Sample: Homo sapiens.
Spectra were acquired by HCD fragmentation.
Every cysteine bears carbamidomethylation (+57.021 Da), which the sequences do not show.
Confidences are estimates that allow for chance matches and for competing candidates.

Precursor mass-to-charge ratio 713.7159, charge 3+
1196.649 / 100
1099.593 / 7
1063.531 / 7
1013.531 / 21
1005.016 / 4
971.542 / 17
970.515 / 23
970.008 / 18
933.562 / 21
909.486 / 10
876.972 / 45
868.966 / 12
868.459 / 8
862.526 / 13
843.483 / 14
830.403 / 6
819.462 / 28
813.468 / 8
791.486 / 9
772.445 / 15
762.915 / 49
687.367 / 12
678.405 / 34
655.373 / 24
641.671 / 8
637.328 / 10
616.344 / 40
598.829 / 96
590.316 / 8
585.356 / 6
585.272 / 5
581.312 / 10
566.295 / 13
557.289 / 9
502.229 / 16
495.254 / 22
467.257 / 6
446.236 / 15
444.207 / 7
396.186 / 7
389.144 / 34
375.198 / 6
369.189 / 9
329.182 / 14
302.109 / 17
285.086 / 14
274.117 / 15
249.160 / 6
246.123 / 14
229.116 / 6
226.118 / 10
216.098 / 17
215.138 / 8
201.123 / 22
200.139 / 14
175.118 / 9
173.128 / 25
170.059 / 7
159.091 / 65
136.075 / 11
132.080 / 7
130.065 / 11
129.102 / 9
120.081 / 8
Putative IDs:
1) ISWDLTNLPQQARPPFQK (confidence 0.99)
Modifications: none | Chemical formula: C98H151N27O27 | Theoretical neutral mass: 2138.1273 Da | Error: -0.7 ppm | Bond coverage: 12 of 17 | Protein match: 4-galactosyl-N-acetylglucosaminide 3-alpha-L-fucosyltransferase 9 (FUT9, Q9Y231) | Protein positions: 113-130 | Precursor neutral mass: 2138.126 Da | Order not shown by the fragments: T6-N7, P14-K18
Matched peaks: 616.34 y5, 772.45 y6, 843.48 y7, 971.54 y8, 1099.59 y9, 1196.65 y10, 598.83 y10++, 655.37 y11++, 762.92 y13++, 819.46 y14++, 876.97 y15++, 970.01 y16++, 1013.53 y17++, 201.12 b2, 502.23 b4, 830.40 b7, 129.10 y1-H2O, 590.32 y10-NH3++, 868.46 y15-NH3++, 1005.02 y17-NH3++, 369.19 b3-H2O, 173.13 a2, 215.14 internal-LT, 216.10 internal-TN, 226.12 internal-PQ, 229.12 internal-DL, 246.12 internal-SW-CO, 274.12 internal-SW, 329.18 internal-LTN, 389.14 internal-SWD, 444.21 internal-DLTN, 467.26 internal-LPQQ, 581.31 internal-PQQAR, 120.08 immonium F, 159.09 immonium W, 868.97 y15-NH3++ isotope, 970.52 y16++ isotope